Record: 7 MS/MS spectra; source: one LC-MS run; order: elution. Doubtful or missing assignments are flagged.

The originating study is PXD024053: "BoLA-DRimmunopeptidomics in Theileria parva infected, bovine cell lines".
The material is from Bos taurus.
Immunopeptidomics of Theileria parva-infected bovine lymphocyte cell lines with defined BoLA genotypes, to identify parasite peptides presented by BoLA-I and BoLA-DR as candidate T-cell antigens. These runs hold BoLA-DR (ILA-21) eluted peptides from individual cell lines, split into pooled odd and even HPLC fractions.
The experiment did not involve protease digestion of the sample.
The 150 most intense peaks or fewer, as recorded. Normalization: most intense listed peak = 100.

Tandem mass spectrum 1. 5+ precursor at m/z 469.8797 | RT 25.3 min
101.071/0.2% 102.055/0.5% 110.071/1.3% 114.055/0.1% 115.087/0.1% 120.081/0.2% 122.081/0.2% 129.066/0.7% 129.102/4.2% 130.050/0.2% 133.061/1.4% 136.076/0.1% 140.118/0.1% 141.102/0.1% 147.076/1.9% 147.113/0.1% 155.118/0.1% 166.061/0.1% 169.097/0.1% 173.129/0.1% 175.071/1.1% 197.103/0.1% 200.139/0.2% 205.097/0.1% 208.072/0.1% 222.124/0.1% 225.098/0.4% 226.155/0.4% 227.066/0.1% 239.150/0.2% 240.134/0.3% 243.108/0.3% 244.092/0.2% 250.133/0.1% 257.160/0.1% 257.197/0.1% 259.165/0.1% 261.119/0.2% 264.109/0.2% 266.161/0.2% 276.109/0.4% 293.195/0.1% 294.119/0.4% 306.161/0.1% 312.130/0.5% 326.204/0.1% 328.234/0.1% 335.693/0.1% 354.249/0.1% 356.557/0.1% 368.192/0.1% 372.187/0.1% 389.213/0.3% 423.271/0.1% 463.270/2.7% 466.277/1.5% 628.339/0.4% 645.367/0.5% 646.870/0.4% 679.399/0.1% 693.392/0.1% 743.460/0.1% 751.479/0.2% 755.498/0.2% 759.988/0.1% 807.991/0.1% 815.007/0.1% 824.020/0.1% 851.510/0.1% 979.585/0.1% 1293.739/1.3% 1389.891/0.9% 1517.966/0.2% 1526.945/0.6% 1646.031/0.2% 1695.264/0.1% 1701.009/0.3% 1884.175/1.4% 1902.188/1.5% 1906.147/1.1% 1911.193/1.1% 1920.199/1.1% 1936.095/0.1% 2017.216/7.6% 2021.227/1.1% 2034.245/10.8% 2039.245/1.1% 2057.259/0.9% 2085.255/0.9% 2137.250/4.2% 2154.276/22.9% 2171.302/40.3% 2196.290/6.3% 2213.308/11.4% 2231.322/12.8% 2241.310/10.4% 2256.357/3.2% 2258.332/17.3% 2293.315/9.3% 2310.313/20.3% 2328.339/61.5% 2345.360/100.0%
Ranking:
1. SSHKTFRIKRFLAKKQKQN (probable)
Molecular formula: C105H177N35O26; Monoisotopic mass: 2344.3604 Da; Error: +0.7 ppm; Cleavages seen: 8 of 18
Peaks accounted for:
133.061  y1
261.119  y2
389.213  y3
645.367  y5
1906.147  y15
2034.245  y16
2171.302  y17
2258.332  y18
175.071  b2
312.130  b3
1701.009  b14
2085.255  b17
2213.308  b18
243.108  y2-18
244.092  y2-17
372.187  y3-17
628.339  y5-17
2017.216  y16-17
2154.276  y17-17
2241.310  y18-17
294.119  b3-18
2196.290  b18-17
147.076  a2
2057.259  a17
466.277  precursor-18^5
2345.360  precursor
328.234  internal-AKK
101.071  immonium Q
110.071  immonium H
120.081  immonium F

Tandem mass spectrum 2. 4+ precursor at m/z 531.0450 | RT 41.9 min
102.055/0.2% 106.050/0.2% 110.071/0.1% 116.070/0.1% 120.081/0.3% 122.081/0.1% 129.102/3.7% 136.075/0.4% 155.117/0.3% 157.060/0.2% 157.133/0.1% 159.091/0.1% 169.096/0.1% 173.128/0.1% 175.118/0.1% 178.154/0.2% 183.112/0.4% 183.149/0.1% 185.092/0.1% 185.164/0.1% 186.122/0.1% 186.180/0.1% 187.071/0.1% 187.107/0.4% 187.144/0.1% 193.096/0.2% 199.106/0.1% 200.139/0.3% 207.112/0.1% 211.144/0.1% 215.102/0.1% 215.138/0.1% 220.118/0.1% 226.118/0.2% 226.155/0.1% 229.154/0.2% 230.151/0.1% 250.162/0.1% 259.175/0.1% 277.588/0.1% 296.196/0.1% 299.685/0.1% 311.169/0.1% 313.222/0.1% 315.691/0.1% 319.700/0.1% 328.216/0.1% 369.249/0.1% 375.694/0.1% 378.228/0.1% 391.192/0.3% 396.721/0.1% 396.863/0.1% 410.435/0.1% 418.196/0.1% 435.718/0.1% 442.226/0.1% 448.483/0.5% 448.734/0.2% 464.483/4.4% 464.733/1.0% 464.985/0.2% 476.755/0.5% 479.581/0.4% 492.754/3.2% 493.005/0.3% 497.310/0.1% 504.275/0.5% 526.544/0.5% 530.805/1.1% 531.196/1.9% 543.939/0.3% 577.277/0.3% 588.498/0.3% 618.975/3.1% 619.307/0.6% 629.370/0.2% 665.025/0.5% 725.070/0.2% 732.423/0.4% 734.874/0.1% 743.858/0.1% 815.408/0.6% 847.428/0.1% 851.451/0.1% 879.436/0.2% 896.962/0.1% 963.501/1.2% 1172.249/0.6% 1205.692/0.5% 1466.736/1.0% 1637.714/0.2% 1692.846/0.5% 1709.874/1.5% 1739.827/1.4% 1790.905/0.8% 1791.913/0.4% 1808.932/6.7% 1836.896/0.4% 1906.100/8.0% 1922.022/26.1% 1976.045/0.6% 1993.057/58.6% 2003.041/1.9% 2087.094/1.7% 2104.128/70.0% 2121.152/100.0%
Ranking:
1. KAIVSRQFVEMTRTRIEG (probable)
Molecular formula: C91H157N29O27S; Monoisotopic mass: 2120.1524 Da; Error: -0.7 ppm; Cleavages seen: 7 of 17; Source protein: Coatomer subunit delta (ARCN1, P53619)
Peaks accounted for:
963.501  y8
1466.736  y12
1709.874  y14
1808.932  y15
1922.022  y16
1993.057  y17
665.025  y17^3
200.139  b2
313.222  b3
250.162  b5^2
328.216  b6^2
187.071  y2-18
1692.846  y14-17
1976.045  y17-17
183.112  b2-17
296.196  b3-17
319.700  b6-17^2
526.544  precursor-18^4
2121.152  precursor
102.055  immonium E
120.081  immonium F

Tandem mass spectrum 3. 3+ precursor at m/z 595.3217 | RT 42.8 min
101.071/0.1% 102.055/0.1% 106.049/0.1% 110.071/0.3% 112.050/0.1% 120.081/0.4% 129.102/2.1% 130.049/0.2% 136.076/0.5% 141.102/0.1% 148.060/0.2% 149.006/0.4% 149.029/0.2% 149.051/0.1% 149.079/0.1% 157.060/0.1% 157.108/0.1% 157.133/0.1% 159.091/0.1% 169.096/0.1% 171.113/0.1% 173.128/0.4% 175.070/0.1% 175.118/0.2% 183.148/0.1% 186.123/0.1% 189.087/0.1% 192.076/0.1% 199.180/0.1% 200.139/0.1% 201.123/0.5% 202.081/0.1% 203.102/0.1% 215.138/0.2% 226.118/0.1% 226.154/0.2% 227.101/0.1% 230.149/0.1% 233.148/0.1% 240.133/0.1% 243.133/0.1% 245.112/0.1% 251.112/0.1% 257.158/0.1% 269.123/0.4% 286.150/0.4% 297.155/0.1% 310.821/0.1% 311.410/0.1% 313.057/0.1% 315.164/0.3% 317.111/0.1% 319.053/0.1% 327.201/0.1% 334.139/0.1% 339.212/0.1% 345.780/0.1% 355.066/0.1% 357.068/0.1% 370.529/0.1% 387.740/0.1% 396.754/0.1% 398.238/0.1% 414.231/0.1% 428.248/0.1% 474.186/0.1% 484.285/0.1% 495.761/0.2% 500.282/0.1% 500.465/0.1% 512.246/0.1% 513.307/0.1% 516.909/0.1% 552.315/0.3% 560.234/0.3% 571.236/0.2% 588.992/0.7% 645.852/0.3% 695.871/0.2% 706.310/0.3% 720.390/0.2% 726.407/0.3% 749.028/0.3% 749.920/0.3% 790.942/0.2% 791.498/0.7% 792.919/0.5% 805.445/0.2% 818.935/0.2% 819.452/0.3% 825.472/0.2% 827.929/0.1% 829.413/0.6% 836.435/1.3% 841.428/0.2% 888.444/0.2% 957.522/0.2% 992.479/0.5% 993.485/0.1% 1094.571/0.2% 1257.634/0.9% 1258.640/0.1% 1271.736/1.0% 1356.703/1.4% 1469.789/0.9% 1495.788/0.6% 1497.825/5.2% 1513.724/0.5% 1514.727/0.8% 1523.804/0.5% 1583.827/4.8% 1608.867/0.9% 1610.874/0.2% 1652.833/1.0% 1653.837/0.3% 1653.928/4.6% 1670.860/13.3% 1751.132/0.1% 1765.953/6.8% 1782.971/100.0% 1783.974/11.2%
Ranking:
1. ISNLVYHKRIPEWE (uncertain)
Peaks accounted for:
148.060  y1
334.139  y2
560.234  y4
829.413  y6
957.522  y7
1094.571  y8
1257.634  y9
1356.703  y10
1469.789  y11
1583.827  y12
1670.860  y13
201.123  b2
315.164  b3
428.248  b4
414.231  b7^2
130.049  y1-18
726.407  y11-18^2
1652.833  y13-18
297.155  b3-18
173.128  a2
102.055  immonium E
110.071  immonium H
136.076  immonium Y
159.091  immonium W
1258.640  y9 iso1
1653.837  y13-18 iso1

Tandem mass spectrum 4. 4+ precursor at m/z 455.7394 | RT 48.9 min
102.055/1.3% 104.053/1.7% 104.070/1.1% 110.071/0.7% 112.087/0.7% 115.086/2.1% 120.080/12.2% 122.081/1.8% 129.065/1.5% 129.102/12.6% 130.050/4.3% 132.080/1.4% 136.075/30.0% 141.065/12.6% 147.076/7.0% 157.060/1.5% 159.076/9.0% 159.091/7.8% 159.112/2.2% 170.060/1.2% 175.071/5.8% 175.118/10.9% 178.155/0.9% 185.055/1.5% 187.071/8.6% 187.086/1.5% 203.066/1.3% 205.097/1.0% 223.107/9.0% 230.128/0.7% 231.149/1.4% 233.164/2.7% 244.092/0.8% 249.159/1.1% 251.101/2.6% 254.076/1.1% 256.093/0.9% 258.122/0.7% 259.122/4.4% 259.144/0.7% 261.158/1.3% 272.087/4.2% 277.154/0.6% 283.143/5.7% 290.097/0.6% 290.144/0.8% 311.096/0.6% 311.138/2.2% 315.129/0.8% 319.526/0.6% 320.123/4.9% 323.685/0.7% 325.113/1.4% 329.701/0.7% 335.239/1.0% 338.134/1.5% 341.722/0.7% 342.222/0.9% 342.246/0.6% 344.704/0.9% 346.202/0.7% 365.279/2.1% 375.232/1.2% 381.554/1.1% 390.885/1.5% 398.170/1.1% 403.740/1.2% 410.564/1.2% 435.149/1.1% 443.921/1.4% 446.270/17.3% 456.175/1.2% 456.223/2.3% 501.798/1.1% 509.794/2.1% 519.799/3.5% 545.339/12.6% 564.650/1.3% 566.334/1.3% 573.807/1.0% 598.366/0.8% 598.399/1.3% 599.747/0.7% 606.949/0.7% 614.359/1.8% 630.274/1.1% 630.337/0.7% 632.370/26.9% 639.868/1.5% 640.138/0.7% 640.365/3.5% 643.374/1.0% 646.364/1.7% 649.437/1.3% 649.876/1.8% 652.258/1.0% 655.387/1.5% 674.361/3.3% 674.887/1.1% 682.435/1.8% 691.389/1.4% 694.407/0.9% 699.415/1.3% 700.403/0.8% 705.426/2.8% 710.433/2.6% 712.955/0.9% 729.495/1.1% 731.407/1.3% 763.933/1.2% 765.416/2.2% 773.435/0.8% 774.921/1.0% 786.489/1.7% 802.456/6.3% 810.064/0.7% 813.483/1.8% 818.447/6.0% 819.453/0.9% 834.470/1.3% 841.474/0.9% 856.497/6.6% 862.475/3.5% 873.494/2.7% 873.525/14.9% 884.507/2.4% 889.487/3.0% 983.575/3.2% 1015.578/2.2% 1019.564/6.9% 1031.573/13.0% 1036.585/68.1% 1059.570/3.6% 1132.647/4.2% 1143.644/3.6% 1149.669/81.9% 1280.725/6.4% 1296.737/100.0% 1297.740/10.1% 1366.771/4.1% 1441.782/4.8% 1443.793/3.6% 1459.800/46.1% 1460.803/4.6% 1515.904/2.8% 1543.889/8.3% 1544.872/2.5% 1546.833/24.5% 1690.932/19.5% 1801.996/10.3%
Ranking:
1. ADSSYFLYSKLRVDR (secure)
Molecular formula: C82H126N22O25; Monoisotopic mass: 1818.9264 Da; Error: +1.1 ppm; Cleavages seen: 11 of 14; Source protein: Ig-like domain-containing protein (A0A3Q1M3L6)
Peaks accounted for:
175.118  y1
290.144  y2
329.701  y5^2
786.489  y6
873.525  y7
1036.585  y8
346.202  y8^3
1149.669  y9
1296.737  y10
1459.800  y11
1546.833  y12
187.071  b2
856.497  y7-17
1019.564  y8-17
509.794  y8-18^2
1132.647  y9-17
566.334  y9-18^2
639.868  y10-18^2
640.365  y10-17^2
1441.782  y11-18
256.093  b3-18
159.076  a2
147.076  internal-SS-28
157.060  internal-SS-18
175.071  internal-SS
185.055  internal-DS-18
203.066  internal-DS
223.107  internal-SY-28
233.164  internal-FL-28
249.159  internal-LY-28
251.101  internal-SY
261.158  internal-FL
272.087  internal-DSS-18
277.154  internal-LY
283.143  internal-YF-28
290.097  internal-DSS
311.138  internal-YF
320.123  internal-SSY-18
338.134  internal-SSY
398.170  internal-SYF
112.087  immonium R-17
120.080  immonium F
136.075  immonium Y
1297.740  y10 iso1
1460.803  y11 iso1
Apparently also in the isolation window: KFGERALKAWSVARLS, 4+, precursor 455.51. Ions: y3 375.232, y4 446.270, y5 545.339, y6 632.370, b7 802.456, y7 818.447, y8 889.487, y15 1690.932

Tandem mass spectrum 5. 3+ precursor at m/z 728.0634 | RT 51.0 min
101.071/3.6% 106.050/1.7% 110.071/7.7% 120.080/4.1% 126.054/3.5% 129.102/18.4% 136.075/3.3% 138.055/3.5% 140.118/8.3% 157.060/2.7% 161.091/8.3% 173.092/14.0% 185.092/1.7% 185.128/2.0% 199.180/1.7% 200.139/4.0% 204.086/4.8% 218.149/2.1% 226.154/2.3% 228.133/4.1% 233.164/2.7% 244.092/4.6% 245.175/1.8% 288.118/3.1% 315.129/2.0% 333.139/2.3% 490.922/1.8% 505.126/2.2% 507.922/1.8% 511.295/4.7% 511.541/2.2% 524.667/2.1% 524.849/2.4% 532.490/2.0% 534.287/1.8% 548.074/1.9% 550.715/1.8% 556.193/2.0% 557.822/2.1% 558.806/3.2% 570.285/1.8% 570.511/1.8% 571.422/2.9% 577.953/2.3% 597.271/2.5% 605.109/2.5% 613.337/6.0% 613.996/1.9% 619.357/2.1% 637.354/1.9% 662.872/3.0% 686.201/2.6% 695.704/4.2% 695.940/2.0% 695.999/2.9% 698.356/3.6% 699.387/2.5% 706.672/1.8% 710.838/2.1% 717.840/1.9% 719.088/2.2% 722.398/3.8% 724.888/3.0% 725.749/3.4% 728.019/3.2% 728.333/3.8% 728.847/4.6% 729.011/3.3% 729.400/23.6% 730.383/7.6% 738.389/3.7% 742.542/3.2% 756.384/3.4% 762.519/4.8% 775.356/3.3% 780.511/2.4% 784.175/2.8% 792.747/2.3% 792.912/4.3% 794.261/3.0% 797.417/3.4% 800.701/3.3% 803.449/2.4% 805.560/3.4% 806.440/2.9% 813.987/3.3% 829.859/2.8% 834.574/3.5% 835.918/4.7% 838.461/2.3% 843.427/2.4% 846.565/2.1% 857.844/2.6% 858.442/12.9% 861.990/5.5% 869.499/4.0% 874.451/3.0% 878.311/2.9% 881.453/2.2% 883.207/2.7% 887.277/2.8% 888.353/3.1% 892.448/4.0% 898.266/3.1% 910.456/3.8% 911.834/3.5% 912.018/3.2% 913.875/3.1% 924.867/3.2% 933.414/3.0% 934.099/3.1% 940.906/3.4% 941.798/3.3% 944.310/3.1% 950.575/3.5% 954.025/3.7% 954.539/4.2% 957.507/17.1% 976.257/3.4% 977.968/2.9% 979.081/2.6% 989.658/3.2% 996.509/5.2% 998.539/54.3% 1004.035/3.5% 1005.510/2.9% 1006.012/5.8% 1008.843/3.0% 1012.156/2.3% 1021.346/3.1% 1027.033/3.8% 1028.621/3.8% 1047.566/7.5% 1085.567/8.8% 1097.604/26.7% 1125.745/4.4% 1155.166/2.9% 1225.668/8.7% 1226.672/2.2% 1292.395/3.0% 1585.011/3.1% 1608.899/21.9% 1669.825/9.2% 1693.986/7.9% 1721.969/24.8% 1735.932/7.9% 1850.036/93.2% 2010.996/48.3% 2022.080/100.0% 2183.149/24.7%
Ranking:
1. IFGPRVAAGEVQVQRLQGDAA (secure)
Molecular formula: C95H156N30O29; Monoisotopic mass: 2181.1654 Da; Error: +1.3 ppm; Cleavages seen: 11 of 20; Source protein: Immunoglobulin superfamily member 8 (IGSF8, F1MTR4)
Peaks accounted for:
161.091  y2
333.139  y4
730.383  y7
858.442  y8
957.507  y9
1085.567  y10
869.499  b9
998.539  b10
1097.604  b11
1225.668  b12
613.337  b12^2
662.872  b13^2
1608.899  b15
1721.969  b16
1850.036  b17
954.025  b18^2
2022.080  b19
315.129  y4-18
534.287  y10-18^2
797.417  y16-18^2
233.164  a2
1693.986  a16
200.139  internal-VQ-28
228.133  internal-VQ
244.092  internal-GDA
101.071  immonium Q
120.080  immonium F
1226.672  b12 iso1

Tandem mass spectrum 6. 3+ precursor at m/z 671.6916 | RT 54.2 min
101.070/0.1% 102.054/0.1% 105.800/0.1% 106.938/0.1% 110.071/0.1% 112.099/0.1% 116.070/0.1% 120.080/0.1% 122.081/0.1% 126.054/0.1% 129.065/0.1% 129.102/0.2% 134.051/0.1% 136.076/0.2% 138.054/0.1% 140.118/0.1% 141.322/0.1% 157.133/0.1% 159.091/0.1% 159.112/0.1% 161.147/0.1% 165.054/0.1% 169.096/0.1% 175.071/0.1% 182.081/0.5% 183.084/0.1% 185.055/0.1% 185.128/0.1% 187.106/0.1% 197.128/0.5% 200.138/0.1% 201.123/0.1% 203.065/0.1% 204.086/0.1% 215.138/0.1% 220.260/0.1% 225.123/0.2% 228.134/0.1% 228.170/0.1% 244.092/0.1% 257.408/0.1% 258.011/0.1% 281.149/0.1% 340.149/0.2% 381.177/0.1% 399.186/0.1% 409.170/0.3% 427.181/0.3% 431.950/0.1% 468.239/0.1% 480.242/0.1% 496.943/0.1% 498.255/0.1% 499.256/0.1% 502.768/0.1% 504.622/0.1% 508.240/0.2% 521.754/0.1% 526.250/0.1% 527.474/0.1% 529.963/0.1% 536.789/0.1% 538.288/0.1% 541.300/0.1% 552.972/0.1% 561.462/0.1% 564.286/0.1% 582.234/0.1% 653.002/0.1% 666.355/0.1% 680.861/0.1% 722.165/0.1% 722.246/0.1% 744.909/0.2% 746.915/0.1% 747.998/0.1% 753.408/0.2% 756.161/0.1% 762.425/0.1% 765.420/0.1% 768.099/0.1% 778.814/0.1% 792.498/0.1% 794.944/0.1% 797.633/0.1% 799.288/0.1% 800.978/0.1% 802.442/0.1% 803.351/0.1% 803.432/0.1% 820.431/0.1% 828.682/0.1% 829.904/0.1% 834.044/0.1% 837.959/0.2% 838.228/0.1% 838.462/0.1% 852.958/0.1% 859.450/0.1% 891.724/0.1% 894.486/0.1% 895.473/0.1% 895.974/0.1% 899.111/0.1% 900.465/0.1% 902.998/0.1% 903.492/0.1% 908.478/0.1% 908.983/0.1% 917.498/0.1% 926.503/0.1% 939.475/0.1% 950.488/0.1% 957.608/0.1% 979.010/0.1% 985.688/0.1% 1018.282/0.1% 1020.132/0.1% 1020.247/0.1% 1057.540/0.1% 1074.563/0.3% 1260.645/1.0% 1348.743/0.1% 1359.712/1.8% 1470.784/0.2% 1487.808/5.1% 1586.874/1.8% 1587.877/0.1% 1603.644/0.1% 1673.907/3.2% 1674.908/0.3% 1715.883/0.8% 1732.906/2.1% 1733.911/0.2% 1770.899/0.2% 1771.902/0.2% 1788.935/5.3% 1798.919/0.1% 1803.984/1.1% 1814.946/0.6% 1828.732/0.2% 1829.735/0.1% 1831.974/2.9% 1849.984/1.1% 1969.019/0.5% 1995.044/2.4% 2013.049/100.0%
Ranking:
1. (pyro)-QIDSVKVWPRRPTGEVY (probable)
Molecular formula: C92H141N25O26; Monoisotopic mass: 2012.0480 Da; Error: +2.5 ppm; Cleavages seen: 11 of 16; Source protein: Alpha-2-HS-glycoprotein (AHSG, P12763)
Peaks accounted for:
182.081  y1
281.149  y2
1074.563  y9
1260.645  y10
1359.712  y11
1487.808  y12
1586.874  y13
1673.907  y14
1788.935  y15
225.123  b2
340.149  b3
427.181  b4
526.250  b5
753.408  b7
1348.743  b11
802.442  b14^2
1732.906  b15
1831.974  b16
1057.540  y9-17
1470.784  y12-17
409.170  b4-18
508.240  b5-18
765.420  b13-17^2
1715.883  b15-17
1814.946  b16-17
197.128  a2
399.186  a4
498.255  a5
1803.984  a16
2013.049  precursor
101.070  immonium Q
102.054  immonium E
136.076  immonium Y
159.091  immonium W
183.084  y1 iso1
499.256  a5 iso1
1587.877  y13 iso1
1674.908  y14 iso1
1733.911  b15 iso1

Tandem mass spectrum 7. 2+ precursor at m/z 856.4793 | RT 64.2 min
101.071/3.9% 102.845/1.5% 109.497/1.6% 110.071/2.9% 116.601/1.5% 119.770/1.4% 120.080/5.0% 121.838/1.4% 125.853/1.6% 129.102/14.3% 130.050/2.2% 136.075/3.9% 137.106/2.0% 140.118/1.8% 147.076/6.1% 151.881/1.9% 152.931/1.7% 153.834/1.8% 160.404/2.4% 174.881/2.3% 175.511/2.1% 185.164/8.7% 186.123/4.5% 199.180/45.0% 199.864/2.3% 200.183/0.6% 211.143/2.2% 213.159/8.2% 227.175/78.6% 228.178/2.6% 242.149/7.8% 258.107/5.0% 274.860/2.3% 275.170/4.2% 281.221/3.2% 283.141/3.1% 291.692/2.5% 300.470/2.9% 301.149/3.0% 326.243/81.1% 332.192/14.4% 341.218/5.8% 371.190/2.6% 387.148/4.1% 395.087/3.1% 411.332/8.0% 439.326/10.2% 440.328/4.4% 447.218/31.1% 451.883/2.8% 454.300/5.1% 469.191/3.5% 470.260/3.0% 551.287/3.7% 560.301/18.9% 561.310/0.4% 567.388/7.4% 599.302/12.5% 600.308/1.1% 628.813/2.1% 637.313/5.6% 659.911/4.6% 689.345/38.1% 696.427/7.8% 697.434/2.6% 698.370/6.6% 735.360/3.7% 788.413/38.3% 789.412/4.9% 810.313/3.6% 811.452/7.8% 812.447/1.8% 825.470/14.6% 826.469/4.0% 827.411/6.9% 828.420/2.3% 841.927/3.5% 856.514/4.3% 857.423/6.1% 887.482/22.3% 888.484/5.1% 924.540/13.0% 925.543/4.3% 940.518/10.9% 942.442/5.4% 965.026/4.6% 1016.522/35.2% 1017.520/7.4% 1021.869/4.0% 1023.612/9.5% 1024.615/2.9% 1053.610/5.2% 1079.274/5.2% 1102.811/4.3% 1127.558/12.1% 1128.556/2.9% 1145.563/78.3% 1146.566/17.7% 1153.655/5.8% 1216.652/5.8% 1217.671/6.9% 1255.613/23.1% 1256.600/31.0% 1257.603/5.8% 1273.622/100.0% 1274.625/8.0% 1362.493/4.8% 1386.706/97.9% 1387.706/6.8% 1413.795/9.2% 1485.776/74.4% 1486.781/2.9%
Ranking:
1. LIVIQEEVVEIDGKQ (secure)
Molecular formula: C76H130N18O26; Monoisotopic mass: 1710.9404 Da; Error: +2.1 ppm; Cleavages seen: 13 of 14; Source protein: Glycosylated integral membrane protein 1 (GINM1, Q2TBK6)
Peaks accounted for:
147.076  y1
275.170  y2
332.192  y3
447.218  y4
560.301  y5
689.345  y6
788.413  y7
887.482  y8
1016.522  y9
1145.563  y10
1273.622  y11
637.313  y11^2
1386.706  y12
1485.776  y13
227.175  b2
326.243  b3
439.326  b4
567.388  b5
696.427  b6
825.470  b7
924.540  b8
1023.612  b9
130.050  y1-17
1127.558  y10-18
1255.613  y11-18
1256.600  y11-17
199.180  a2
411.332  a4
185.164  internal-IV-28
186.123  internal-GK
213.159  internal-IV
242.149  internal-IQ
258.107  internal-QE
301.149  internal-DGK
341.218  internal-VIQ
371.190  internal-IQE
387.148  internal-QEE
454.300  internal-IVIQ
470.260  internal-VIQE
101.071  immonium Q
200.183  a2 iso1
228.178  b2 iso1
440.328  b4 iso1
697.434  b6 iso1
789.412  y7 iso1
826.469  b7 iso1
888.484  y8 iso1
925.543  b8 iso1
1017.520  y9 iso1
1024.615  b9 iso1
1128.556  y10-18 iso1
1146.566  y10 iso1
1257.603  y11-17 iso1
1274.625  y11 iso1
1387.706  y12 iso1
1486.781  y13 iso1